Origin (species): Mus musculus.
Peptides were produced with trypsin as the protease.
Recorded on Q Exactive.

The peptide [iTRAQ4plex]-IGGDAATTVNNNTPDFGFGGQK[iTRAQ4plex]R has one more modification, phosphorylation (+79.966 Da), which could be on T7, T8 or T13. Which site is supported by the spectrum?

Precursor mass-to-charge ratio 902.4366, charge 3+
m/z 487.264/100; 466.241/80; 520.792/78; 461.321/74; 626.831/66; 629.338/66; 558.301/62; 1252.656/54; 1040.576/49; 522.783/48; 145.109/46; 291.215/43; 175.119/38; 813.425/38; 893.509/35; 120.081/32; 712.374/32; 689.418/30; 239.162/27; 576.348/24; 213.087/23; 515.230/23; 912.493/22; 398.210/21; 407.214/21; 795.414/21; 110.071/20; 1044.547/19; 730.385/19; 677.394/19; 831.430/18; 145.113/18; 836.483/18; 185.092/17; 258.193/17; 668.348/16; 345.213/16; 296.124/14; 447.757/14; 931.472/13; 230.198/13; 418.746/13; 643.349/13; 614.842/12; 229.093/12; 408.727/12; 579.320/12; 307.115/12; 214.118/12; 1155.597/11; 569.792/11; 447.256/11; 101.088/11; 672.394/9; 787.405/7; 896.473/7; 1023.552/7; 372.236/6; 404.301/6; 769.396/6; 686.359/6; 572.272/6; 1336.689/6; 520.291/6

b8 at 831.430 and b10 at 1044.547 can be matched with the modification on T13, but not with it on T8. The modification must be on T13, not on T7, to fit b7 at 730.385, b8 at 831.430 and b10 at 1044.547. Site assignment: T13 ([iTRAQ4plex]-IGGDAATTVNNNT[Phospho]PDFGFGGQK[iTRAQ4plex]R).

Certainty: 98%
Marked peaks: 120.081 [imm(F)], 145.109 [whole tag], 175.119 [y1], 185.092 [internal-PD-CO], 213.087 [internal-PD], 214.118 [internal-VN], 229.093 [internal-NN], 230.198 [a1], 258.193 [b1], 345.213 [y5^2+], 372.236 [b3], 418.746 [y6^2+], 447.256 [y7^2+], 487.264 [b4], 520.792 [y8^2+], 558.301 [b5], 569.792 [y9-NH3^2+], 626.831 [y10^2+], 629.338 [b6], 668.348 [y11-H3PO4^2+], 672.394 [y5-NH3], 689.418 [y5], 712.374 [b7-H2O], 730.385 [b7], 813.425 [b8-H2O], 831.430 [b8], 836.483 [y6], 893.509 [y7], 912.493 [b9-H2O], 1023.552 [y8-NH3], 1040.576 [y8], 1044.547 [b10], 1155.597 [y9], 1252.656 [y10]